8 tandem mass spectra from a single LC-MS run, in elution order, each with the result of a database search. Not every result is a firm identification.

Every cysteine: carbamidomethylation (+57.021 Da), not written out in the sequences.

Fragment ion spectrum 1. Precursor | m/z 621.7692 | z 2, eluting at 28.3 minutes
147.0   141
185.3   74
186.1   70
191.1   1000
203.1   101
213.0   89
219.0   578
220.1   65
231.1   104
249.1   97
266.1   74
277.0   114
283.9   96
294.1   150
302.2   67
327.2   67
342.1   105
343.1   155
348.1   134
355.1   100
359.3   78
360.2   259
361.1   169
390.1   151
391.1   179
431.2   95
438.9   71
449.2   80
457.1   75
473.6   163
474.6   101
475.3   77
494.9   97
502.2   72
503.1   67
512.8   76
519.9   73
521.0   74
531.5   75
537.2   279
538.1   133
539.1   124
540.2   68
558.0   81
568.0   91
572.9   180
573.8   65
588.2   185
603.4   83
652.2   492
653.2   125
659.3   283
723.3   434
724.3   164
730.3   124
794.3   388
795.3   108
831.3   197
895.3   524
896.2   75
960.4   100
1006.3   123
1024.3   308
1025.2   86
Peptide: AFETAAN(+0.98)NEM(+15.99)K [likely, 70%]; or AFETAANN(+0.98)EM(+15.99)K [unlikely, 25%]
Fragment assignments for the first candidate:
147.0   141 = y1
185.3   74 = ?
186.1   70 = ?
191.1   1000 = a2
203.1   101 = ?
213.0   89 = ?
219.0   578 = b2
220.1   65 = ?
231.1   104 = ?
249.1   97 = ?
266.1   74 = ?
277.0   114 = ?
283.9   96 = ?
294.1   150 = y2
302.2   67 = ?
327.2   67 = ?
342.1   105 = ?
343.1   155 = ?
348.1   134 = b3
355.1   100 = ?
359.3   78 = ?
360.2   259 = ?
361.1   169 = ?
390.1   151 = ?
391.1   179 = ?
431.2   95 = b4-H2O
438.9   71 = ?
449.2   80 = b4
457.1   75 = ?
473.6   163 = ?
474.6   101 = ?
475.3   77 = ?
494.9   97 = ?
502.2   72 = b5-H2O
503.1   67 = ?
512.8   76 = y9^2
519.9   73 = ?
521.0   74 = ?
531.5   75 = ?
537.2   279 = y4
538.1   133 = y4 13C
539.1   124 = ?
540.2   68 = ?
558.0   81 = ?
568.0   91 = ?
572.9   180 = ?
573.8   65 = ?
588.2   185 = ?
603.4   83 = ?
652.2   492 = y5
653.2   125 = y5 13C
659.3   283 = ?
723.3   434 = y6
724.3   164 = y6 13C
730.3   124 = ?
794.3   388 = y7
795.3   108 = y7 13C
831.3   197 = ?
895.3   524 = y8
896.2   75 = y8 13C
960.4   100 = ?
1006.3   123 = ?
1024.3   308 = y9
1025.2   86 = y9 13C

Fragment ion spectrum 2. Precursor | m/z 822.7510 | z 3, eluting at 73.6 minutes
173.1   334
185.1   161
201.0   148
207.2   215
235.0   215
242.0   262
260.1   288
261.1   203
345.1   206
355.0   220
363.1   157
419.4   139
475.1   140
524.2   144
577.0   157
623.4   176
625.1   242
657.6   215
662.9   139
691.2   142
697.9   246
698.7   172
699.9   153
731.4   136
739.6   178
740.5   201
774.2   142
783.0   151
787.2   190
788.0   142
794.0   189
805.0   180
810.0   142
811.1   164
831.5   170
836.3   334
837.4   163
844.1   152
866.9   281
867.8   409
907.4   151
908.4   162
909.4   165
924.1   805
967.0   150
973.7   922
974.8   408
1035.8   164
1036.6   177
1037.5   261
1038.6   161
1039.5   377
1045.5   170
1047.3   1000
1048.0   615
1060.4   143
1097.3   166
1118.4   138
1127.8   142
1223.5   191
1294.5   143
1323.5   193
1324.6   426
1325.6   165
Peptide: GDSLFVDASHITSVEAPHELVNK as its M+1 isotope [possible, 50%]; or GDSLFVDASHITSVEAPHELVN(+0.98)K [possible, 45%]
Fragment assignments for the first candidate:
173.1   334 = b2
185.1   161 = ?
201.0   148 = ?
207.2   215 = ?
235.0   215 = ?
242.0   262 = b3-H2O
260.1   288 = b3
261.1   203 = ?
345.1   206 = a4
355.0   220 = ?
363.1   157 = ?
419.4   139 = ?
475.1   140 = ?
524.2   144 = ?
577.0   157 = ?
623.4   176 = ?
625.1   242 = ?
657.6   215 = ?
662.9   139 = ?
691.2   142 = ?
697.9   246 = ?
698.7   172 = ?
699.9   153 = ?
731.4   136 = ?
739.6   178 = ?
740.5   201 = ?
774.2   142 = ?
783.0   151 = ?
787.2   190 = ?
788.0   142 = ?
794.0   189 = ?
805.0   180 = ?
810.0   142 = ?
811.1   164 = ?
831.5   170 = ?
836.3   334 = y7
837.4   163 = y7 13C
844.1   152 = ?
866.9   281 = y16^2
867.8   409 = ?
907.4   151 = y8
908.4   162 = ?
909.4   165 = ?
924.1   805 = y17^2
967.0   150 = ?
973.7   922 = y18^2
974.8   408 = ?
1035.8   164 = ?
1036.6   177 = y9
1037.5   261 = ?
1038.6   161 = ?
1039.5   377 = ?
1045.5   170 = ?
1047.3   1000 = y19^2
1048.0   615 = ?
1060.4   143 = ?
1097.3   166 = ?
1118.4   138 = y10-NH3
1127.8   142 = ?
1223.5   191 = ?
1294.5   143 = ?
1323.5   193 = y12
1324.6   426 = ?
1325.6   165 = ?

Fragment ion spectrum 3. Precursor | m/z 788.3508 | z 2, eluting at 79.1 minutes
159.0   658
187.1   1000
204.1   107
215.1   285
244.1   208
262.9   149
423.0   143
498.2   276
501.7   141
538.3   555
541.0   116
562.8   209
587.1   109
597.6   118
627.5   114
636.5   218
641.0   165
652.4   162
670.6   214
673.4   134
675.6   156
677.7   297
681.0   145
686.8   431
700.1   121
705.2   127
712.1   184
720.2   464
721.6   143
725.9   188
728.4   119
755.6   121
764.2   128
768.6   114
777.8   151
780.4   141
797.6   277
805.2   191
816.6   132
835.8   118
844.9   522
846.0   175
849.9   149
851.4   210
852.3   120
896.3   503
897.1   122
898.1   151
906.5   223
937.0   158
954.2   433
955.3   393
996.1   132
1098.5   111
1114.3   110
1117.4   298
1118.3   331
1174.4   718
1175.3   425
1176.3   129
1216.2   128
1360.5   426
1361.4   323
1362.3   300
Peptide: TIWGYGYRWEDE as its M+1 isotope [confident, 99%]
Mods: none
Intensity explained: 32%
Fragment assignments:
159.0   658 = immonium W
187.1   1000 = a2
204.1   107 = ?
215.1   285 = b2
244.1   208 = ?
262.9   149 = y2
423.0   143 = ?
498.2   276 = ?
501.7   141 = ?
538.3   555 = ?
541.0   116 = ?
562.8   209 = ?
587.1   109 = ?
597.6   118 = ?
627.5   114 = ?
636.5   218 = ?
641.0   165 = ?
652.4   162 = ?
670.6   214 = ?
673.4   134 = ?
675.6   156 = ?
677.7   297 = ?
681.0   145 = y10^2
686.8   431 = ?
700.1   121 = ?
705.2   127 = ?
712.1   184 = ?
720.2   464 = ?
721.6   143 = ?
725.9   188 = ?
728.4   119 = ?
755.6   121 = ?
764.2   128 = ?
768.6   114 = ?
777.8   151 = ?
780.4   141 = ?
797.6   277 = ?
805.2   191 = ?
816.6   132 = ?
835.8   118 = ?
844.9   522 = ?
846.0   175 = ?
849.9   149 = ?
851.4   210 = ?
852.3   120 = ?
896.3   503 = ?
897.1   122 = ?
898.1   151 = ?
906.5   223 = ?
937.0   158 = ?
954.2   433 = y7
955.3   393 = ?
996.1   132 = ?
1098.5   111 = ?
1114.3   110 = ?
1117.4   298 = y8
1118.3   331 = ?
1174.4   718 = y9
1175.3   425 = y9 13C
1176.3   129 = ?
1216.2   128 = ?
1360.5   426 = y10
1361.4   323 = y10 13C
1362.3   300 = ?

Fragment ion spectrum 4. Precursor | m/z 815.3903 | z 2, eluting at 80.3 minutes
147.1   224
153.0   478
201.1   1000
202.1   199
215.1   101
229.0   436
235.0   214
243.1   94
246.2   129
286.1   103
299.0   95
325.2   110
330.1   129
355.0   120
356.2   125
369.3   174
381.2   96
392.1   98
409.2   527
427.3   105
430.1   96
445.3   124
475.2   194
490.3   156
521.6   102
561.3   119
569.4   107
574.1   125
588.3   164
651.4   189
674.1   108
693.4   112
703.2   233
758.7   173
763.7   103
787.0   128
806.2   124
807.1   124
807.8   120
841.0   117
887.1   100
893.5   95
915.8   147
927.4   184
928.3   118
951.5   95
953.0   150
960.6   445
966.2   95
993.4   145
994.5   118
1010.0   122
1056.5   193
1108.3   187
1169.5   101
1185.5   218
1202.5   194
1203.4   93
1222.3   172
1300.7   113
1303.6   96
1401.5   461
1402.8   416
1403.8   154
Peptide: PMTDEEIYELYVK [confident, 99%]
Mods: none
Intensity explained: 42%
Fragment assignments:
147.1   224 = y1
153.0   478 = ?
201.1   1000 = a2
202.1   199 = ?
215.1   101 = ?
229.0   436 = b2
235.0   214 = ?
243.1   94 = ?
246.2   129 = y2
286.1   103 = ?
299.0   95 = ?
325.2   110 = ?
330.1   129 = b3
355.0   120 = ?
356.2   125 = ?
369.3   174 = ?
381.2   96 = ?
392.1   98 = y3-NH3
409.2   527 = y3
427.3   105 = ?
430.1   96 = ?
445.3   124 = b4
475.2   194 = ?
490.3   156 = ?
521.6   102 = ?
561.3   119 = ?
569.4   107 = ?
574.1   125 = b5
588.3   164 = ?
651.4   189 = y5
674.1   108 = ?
693.4   112 = ?
703.2   233 = b6
758.7   173 = ?
763.7   103 = ?
787.0   128 = ?
806.2   124 = precursor-H2O^2
807.1   124 = ?
807.8   120 = ?
841.0   117 = ?
887.1   100 = ?
893.5   95 = ?
915.8   147 = ?
927.4   184 = y7
928.3   118 = y7 13C
951.5   95 = ?
953.0   150 = ?
960.6   445 = ?
966.2   95 = ?
993.4   145 = ?
994.5   118 = ?
1010.0   122 = ?
1056.5   193 = y8
1108.3   187 = b9
1169.5   101 = ?
1185.5   218 = y9
1202.5   194 = ?
1203.4   93 = ?
1222.3   172 = ?
1300.7   113 = y10
1303.6   96 = ?
1401.5   461 = y11
1402.8   416 = ?
1403.8   154 = ?

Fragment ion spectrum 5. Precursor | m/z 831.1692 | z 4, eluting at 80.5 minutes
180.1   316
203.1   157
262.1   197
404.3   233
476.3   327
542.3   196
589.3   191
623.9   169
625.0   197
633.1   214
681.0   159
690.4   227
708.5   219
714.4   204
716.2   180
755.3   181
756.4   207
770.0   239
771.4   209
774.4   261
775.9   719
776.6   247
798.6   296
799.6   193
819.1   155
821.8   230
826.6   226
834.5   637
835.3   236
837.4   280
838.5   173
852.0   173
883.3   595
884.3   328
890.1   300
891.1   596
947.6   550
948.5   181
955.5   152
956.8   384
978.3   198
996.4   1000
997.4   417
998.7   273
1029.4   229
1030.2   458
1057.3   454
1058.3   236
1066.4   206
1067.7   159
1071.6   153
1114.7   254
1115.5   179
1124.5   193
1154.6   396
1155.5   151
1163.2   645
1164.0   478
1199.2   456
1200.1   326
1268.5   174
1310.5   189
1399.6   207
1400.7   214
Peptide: KLGENPDELPNGYLIDNKDETQFTLTLDK as its M+1 isotope [probable, 95%]
Mods: none
Intensity explained: 49%
Fragment assignments:
180.1   316 = ?
203.1   157 = ?
262.1   197 = y2
404.3   233 = ?
476.3   327 = y4
542.3   196 = b5
589.3   191 = y5
623.9   169 = ?
625.0   197 = ?
633.1   214 = b12^2
681.0   159 = ?
690.4   227 = y6
708.5   219 = ?
714.4   204 = b13^2
716.2   180 = ?
755.3   181 = ?
756.4   207 = ?
770.0   239 = ?
771.4   209 = ?
774.4   261 = ?
775.9   719 = y20^3
776.6   247 = ?
798.6   296 = ?
799.6   193 = ?
819.1   155 = ?
821.8   230 = ?
826.6   226 = precursor-H2O^4
834.5   637 = y14^2
835.3   236 = ?
837.4   280 = y7
838.5   173 = y7 13C
852.0   173 = ?
883.3   595 = b8
884.3   328 = b8 13C
890.1   300 = ?
891.1   596 = y15^2
947.6   550 = y16^2
948.5   181 = ?
955.5   152 = ?
956.8   384 = ?
978.3   198 = ?
996.4   1000 = b9
997.4   417 = b9 13C
998.7   273 = ?
1029.4   229 = y17^2
1030.2   458 = ?
1057.3   454 = y18^2
1058.3   236 = ?
1066.4   206 = y9
1067.7   159 = ?
1071.6   153 = ?
1114.7   254 = y19^2
1115.5   179 = ?
1124.5   193 = ?
1154.6   396 = ?
1155.5   151 = ?
1163.2   645 = y20^2
1164.0   478 = ?
1199.2   456 = ?
1200.1   326 = ?
1268.5   174 = ?
1310.5   189 = y11
1399.6   207 = ?
1400.7   214 = ?

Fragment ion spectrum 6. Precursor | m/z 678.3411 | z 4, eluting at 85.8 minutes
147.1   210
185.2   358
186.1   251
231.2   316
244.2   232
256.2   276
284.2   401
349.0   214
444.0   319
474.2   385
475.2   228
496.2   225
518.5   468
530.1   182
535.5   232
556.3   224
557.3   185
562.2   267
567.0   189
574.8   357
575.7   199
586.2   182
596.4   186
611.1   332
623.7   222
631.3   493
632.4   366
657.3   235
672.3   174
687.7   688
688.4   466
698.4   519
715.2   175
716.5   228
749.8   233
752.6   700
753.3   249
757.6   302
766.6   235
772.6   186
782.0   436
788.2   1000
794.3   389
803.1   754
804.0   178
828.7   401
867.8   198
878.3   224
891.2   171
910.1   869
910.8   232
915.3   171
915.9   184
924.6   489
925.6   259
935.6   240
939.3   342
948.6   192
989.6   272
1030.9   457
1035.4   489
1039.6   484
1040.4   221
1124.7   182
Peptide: YGQPWTENETELILSHLSHPMVK as its M+1 isotope [confident, 99%]
Mods: none
Intensity explained: 34%
Fragment assignments:
147.1   210 = y1
185.2   358 = ?
186.1   251 = ?
231.2   316 = ?
244.2   232 = ?
256.2   276 = ?
284.2   401 = ?
349.0   214 = b3
444.0   319 = ?
474.2   385 = y4
475.2   228 = ?
496.2   225 = ?
518.5   468 = y9^2
530.1   182 = ?
535.5   232 = ?
556.3   224 = ?
557.3   185 = ?
562.2   267 = ?
567.0   189 = ?
574.8   357 = y10^2
575.7   199 = ?
586.2   182 = ?
596.4   186 = ?
611.1   332 = y5
623.7   222 = ?
631.3   493 = y11^2
632.4   366 = ?
657.3   235 = ?
672.3   174 = ?
687.7   688 = y12^2
688.4   466 = ?
698.4   519 = y6
715.2   175 = b6-H2O
716.5   228 = ?
749.8   233 = ?
752.6   700 = y13^2
753.3   249 = ?
757.6   302 = ?
766.6   235 = ?
772.6   186 = ?
782.0   436 = ?
788.2   1000 = ?
794.3   389 = ?
803.1   754 = y14^2
804.0   178 = ?
828.7   401 = ?
867.8   198 = y15^2
878.3   224 = ?
891.2   171 = ?
910.1   869 = ?
910.8   232 = ?
915.3   171 = ?
915.9   184 = ?
924.6   489 = y16^2
925.6   259 = ?
935.6   240 = ?
939.3   342 = ?
948.6   192 = y8
989.6   272 = ?
1030.9   457 = ?
1035.4   489 = y9
1039.6   484 = y18^2
1040.4   221 = ?
1124.7   182 = ?

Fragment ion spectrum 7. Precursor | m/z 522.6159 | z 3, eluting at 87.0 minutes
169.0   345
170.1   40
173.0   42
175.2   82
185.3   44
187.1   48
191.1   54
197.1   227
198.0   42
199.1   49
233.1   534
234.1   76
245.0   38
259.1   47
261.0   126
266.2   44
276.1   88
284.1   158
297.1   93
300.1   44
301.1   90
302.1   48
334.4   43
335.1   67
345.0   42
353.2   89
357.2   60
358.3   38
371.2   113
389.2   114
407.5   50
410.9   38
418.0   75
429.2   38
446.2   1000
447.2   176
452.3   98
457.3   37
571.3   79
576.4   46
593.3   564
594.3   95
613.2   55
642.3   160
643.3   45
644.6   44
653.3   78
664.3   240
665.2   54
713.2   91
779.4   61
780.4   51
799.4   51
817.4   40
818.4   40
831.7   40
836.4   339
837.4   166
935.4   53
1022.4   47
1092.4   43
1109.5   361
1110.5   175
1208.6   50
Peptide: FIPVSSVGDAFGLTR [confident, 99%]
Mods: none
Intensity explained: 63%
Fragment assignments:
169.0   345 = ?
170.1   40 = ?
173.0   42 = ?
175.2   82 = y1
185.3   44 = ?
187.1   48 = ?
191.1   54 = ?
197.1   227 = ?
198.0   42 = ?
199.1   49 = ?
233.1   534 = a2
234.1   76 = ?
245.0   38 = ?
259.1   47 = y2-NH3
261.0   126 = b2
266.2   44 = ?
276.1   88 = y2
284.1   158 = ?
297.1   93 = y5^2
300.1   44 = ?
301.1   90 = ?
302.1   48 = ?
334.4   43 = ?
335.1   67 = ?
345.0   42 = ?
353.2   89 = ?
357.2   60 = ?
358.3   38 = ?
371.2   113 = y3-H2O
389.2   114 = y3
407.5   50 = ?
410.9   38 = ?
418.0   75 = ?
429.2   38 = ?
446.2   1000 = y4
447.2   176 = y4 13C
452.3   98 = ?
457.3   37 = b4
571.3   79 = ?
576.4   46 = ?
593.3   564 = y5
594.3   95 = y5 13C
613.2   55 = b6-H2O
642.3   160 = ?
643.3   45 = ?
644.6   44 = ?
653.3   78 = y13^2
664.3   240 = y6
665.2   54 = y6 13C
713.2   91 = ?
779.4   61 = y7
780.4   51 = ?
799.4   51 = ?
817.4   40 = ?
818.4   40 = ?
831.7   40 = ?
836.4   339 = y8
837.4   166 = y8 13C
935.4   53 = y9
1022.4   47 = y10
1092.4   43 = ?
1109.5   361 = y11
1110.5   175 = y11 13C
1208.6   50 = y12

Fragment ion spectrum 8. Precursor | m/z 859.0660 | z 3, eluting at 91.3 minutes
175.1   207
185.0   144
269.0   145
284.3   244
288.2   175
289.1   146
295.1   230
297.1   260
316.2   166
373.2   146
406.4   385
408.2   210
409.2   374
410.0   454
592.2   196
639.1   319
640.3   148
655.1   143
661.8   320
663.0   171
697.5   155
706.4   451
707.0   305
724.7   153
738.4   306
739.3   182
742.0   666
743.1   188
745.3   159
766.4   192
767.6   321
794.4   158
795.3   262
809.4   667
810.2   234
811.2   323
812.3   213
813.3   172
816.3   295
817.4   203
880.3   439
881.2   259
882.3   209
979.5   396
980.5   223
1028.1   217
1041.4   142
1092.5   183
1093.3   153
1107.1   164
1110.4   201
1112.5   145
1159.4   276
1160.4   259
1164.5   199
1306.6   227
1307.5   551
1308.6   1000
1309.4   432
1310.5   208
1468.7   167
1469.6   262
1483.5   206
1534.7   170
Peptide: TTVATDENDETYAAIVAAVSEEM(+15.99)K as its M+1 isotope [probable, 90%]
Mods: oxidation on M23
Intensity explained: 35%
Fragment assignments:
175.1   207 = a2
185.0   144 = b2-H2O
269.0   145 = ?
284.3   244 = ?
288.2   175 = ?
289.1   146 = ?
295.1   230 = b6^2
297.1   260 = ?
316.2   166 = ?
373.2   146 = b4
406.4   385 = ?
408.2   210 = ?
409.2   374 = ?
410.0   454 = ?
592.2   196 = ?
639.1   319 = y5
640.3   148 = y5 13C
655.1   143 = ?
661.8   320 = b12-H2O^2
663.0   171 = ?
697.5   155 = b13-H2O^2
706.4   451 = b13^2
707.0   305 = ?
724.7   153 = ?
738.4   306 = y6
739.3   182 = y6 13C
742.0   666 = b14^2
743.1   188 = ?
745.3   159 = ?
766.4   192 = ?
767.6   321 = ?
794.4   158 = ?
795.3   262 = ?
809.4   667 = y7
810.2   234 = y7 13C
811.2   323 = ?
812.3   213 = ?
813.3   172 = ?
816.3   295 = ?
817.4   203 = ?
880.3   439 = y8
881.2   259 = y8 13C
882.3   209 = ?
979.5   396 = y9
980.5   223 = y9 13C
1028.1   217 = ?
1041.4   142 = ?
1092.5   183 = y10
1093.3   153 = ?
1107.1   164 = ?
1110.4   201 = ?
1112.5   145 = ?
1159.4   276 = b11-H2O
1160.4   259 = ?
1164.5   199 = ?
1306.6   227 = ?
1307.5   551 = ?
1308.6   1000 = ?
1309.4   432 = ?
1310.5   208 = ?
1468.7   167 = ?
1469.6   262 = ?
1483.5   206 = ?
1534.7   170 = ?

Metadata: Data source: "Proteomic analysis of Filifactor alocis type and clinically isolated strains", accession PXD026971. Sample organism: Filifactor alocis. Sample conditions: material: cells; medium: fastidious anaerobe agar; time: 3 days; extract: tryptic digest (PreOmics iST). Protease for the digest: trypsin. How were the spectra acquired? On Orbitrap Fusion, using HCD. Fragment tolerance: 0.5 m/z.